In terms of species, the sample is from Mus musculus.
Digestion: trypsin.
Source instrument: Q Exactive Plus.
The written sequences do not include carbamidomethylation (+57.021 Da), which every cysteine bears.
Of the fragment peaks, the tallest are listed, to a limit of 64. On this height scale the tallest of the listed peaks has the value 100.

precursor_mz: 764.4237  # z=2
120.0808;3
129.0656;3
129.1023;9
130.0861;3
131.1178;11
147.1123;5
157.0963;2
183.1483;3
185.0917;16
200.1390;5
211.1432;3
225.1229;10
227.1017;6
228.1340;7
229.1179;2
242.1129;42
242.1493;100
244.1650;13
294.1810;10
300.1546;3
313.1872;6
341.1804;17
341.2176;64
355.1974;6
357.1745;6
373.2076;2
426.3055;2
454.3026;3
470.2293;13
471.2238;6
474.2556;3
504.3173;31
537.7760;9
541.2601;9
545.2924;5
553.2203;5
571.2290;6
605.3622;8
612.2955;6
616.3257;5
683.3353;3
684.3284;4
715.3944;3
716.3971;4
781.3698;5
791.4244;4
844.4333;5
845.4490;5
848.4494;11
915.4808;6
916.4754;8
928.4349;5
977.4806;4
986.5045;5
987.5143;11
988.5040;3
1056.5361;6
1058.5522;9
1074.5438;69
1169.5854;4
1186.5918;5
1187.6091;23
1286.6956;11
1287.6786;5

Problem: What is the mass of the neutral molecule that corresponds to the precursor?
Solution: 1526.833 Da, obtained as 2 × (m/z − 1.00728).

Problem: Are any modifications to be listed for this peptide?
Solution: The answer is no.

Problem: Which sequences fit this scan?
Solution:
#1 IQVLPEGGETPIFK (99%)

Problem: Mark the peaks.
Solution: 120.0808 [Imm-F]; 129.1023 [y1-H2O+]; 130.0861 [y1-NH3+]; 147.1123 [y1+]; 183.1483 [LP-CO internal]; 200.1390 [QV-CO internal]; 211.1432 [LP internal]; 225.1229 [b2-NH3+]; 227.1017 [PE internal]; 228.1340 [QV internal]; 242.1493 [b2+]; 294.1810 [y2+]; 341.2176 [b3+]; 426.3055 [a4+]; 454.3026 [b4+]; 504.3173 [y4+]; 537.7760 [y10++]; 605.3622 [y5+]; 716.3971 [y6-H2O+]; 791.4244 [y7+]; 848.4494 [y8+]; 1056.5361 [y10-H2O+]; 1074.5438 [y10+]; 1286.6956 [y12+]

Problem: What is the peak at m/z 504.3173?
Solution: Peak at m/z 504.3173, assigned y4+: the last 4 residues (PIFK), charge 1+.

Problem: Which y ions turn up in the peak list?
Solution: y1, y2, y4, y5, y7, y8, y10 and y12.

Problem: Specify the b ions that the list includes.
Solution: b2, b3 and b4.